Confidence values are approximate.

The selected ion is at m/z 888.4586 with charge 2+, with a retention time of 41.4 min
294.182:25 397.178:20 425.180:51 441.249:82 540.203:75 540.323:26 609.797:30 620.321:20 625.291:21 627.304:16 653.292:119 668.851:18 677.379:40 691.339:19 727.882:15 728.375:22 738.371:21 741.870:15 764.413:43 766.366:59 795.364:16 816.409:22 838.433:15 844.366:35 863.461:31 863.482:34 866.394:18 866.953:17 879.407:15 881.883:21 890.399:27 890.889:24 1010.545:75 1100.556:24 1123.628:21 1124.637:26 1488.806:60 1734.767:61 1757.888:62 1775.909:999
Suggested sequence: TGEHDLIFVSHVFFK
Match confidence: 99%
Competing matches: n/a
Molecular formula: C85H122N20O22
Calculated mass: 1774.9043 Da
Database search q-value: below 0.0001
Source protein: Cysteine desulfhydrase/selenocysteine lyase (CCNA_02979, A0A0H3CDL2)
Position in protein: 157-171
Observed mass: 1774.903 Da
Fragment ions: 294.182 y2; 441.249 y3; 540.323 y4; 677.379 y5; 764.413 y6; 863.482 y7; 1010.545 y8; 1123.628 y9; 1488.806 y12; 425.180 b4; 540.203 b5; 653.292 b6; 766.366 b7; 741.870 b13(2+); 609.797 b11-H2O(2+); 625.291 a6; 1775.909 p; 1124.637 y9 13C

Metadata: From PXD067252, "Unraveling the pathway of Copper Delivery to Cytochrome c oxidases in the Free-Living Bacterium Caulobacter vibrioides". This sample is of Caulobacter vibrioides NA1000 origin. Experimental condition: strain: NA1000; material: whole cells. Protease: trypsin. Acquired on timsTOF Pro.